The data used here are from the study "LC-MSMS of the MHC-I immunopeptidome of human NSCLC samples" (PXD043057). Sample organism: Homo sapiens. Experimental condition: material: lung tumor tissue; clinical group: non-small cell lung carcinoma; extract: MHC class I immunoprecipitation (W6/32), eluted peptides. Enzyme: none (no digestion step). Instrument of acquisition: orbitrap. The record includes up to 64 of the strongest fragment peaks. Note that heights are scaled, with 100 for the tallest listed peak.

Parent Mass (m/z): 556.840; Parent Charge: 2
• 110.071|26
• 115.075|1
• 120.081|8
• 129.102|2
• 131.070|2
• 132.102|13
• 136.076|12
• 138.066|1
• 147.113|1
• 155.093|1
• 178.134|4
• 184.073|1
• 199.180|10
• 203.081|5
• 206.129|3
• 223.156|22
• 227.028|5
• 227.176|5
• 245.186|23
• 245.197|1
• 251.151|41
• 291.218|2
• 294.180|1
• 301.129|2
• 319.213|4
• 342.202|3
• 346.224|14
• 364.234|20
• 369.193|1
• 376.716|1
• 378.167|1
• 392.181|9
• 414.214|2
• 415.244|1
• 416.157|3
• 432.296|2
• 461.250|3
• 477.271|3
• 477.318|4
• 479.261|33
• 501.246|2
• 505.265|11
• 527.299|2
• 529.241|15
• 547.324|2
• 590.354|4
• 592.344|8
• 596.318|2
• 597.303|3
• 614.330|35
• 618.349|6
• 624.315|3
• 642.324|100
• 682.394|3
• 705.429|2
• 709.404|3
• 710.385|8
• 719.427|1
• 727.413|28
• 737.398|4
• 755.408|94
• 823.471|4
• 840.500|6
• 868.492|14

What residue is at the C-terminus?
Leucine or isoleucine, L/I.

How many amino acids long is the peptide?
9 residues long.

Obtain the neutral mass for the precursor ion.
First m/z − 1.00728, then × 2: 1111.665 Da.

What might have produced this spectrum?
HLIDYLLLL
Probability: 99%

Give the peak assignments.
y1 (132.102); y2 (245.186); b2 (251.151); b3 (364.234); b4 (479.261); b5 (642.324); b6 (755.408); b7 (868.492); y2-H2O (227.176); b3-H2O (346.224); b4-H2O (461.250); b5-H2O (624.315); b6-H2O (737.398); a2 (223.156); a5 (614.330); a6 (727.413); a7 (840.500); internal-LID (342.202); internal-IDY (392.181); internal-LIDY (505.265); Imm-H (110.071); Imm-Y (136.076)